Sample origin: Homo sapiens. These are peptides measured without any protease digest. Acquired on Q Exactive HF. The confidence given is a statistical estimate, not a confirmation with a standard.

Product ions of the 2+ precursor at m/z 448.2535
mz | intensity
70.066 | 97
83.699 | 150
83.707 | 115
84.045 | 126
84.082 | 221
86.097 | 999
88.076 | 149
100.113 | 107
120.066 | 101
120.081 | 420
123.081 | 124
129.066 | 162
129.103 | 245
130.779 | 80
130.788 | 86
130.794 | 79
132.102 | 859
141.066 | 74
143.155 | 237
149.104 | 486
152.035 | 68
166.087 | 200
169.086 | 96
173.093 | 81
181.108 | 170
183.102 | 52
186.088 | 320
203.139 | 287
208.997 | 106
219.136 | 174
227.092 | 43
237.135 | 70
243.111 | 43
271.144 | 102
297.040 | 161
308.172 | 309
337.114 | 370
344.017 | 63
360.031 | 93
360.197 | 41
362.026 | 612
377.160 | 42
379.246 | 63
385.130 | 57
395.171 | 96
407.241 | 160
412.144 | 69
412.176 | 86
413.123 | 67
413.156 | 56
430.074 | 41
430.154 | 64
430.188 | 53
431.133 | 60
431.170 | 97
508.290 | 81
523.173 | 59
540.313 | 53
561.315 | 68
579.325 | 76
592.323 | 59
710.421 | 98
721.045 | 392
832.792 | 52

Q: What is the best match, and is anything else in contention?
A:
  GQGLHVTAL | 0.98

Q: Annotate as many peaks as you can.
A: 132.102 y1, 203.139 y2, 540.313 y5, 710.421 y7, 186.088 b2, 243.111 b3, 592.323 b6, 308.172 int(GLH), 407.241 int(GLHV), 84.045 imm. Q-NH3, 86.097 imm. L/I

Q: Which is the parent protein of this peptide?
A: Protein tyrosine phosphatase receptor type C-associated protein (PTPRCAP, Q14761), residues 198 to 206.

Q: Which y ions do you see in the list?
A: y1, y2, y5 and y7.

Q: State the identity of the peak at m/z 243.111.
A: m/z 243.111 represents b3, namely the first 3 residues (GQG), charge 1+.